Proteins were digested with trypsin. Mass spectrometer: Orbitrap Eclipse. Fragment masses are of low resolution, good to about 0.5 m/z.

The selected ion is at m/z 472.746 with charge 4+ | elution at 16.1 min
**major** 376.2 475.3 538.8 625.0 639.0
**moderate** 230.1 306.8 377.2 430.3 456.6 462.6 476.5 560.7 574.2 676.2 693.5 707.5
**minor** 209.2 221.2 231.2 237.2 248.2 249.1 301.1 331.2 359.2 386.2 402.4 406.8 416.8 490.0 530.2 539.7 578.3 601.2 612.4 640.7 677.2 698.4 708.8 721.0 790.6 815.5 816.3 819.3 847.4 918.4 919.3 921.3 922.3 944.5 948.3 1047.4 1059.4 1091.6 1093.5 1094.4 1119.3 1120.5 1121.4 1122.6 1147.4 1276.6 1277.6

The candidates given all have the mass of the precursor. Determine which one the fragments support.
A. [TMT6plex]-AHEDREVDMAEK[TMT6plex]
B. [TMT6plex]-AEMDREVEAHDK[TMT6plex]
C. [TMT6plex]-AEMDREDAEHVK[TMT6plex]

C, peptide [TMT6plex]-AEMDREDAEHVK[TMT6plex]. How many b and y ions match? 6 for A, 6 for B and 17 for C.

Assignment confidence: 0.99
Fragment annotation: {"b1": 301.1, "y3^2": 306.8, "y1-17": 359.2, "y1": 376.2, "y1 13C": 377.2, "y5^2": 406.8, "b5^2": 416.8, "b2": 430.3, "y2": 475.3, "y2 13C": 476.5, "b7^2": 538.8, "b8^2": 574.2, "y3": 612.4, "b9^2": 639.0, "b4": 676.2, "b4 13C": 677.2, "b10-18^2": 698.4, "b10^2": 707.5, "b5-17": 815.5, "b5-17 13C": 816.3, "b7-17": 1059.4, "b8": 1147.4, "b9": 1276.6, "b9 13C": 1277.6}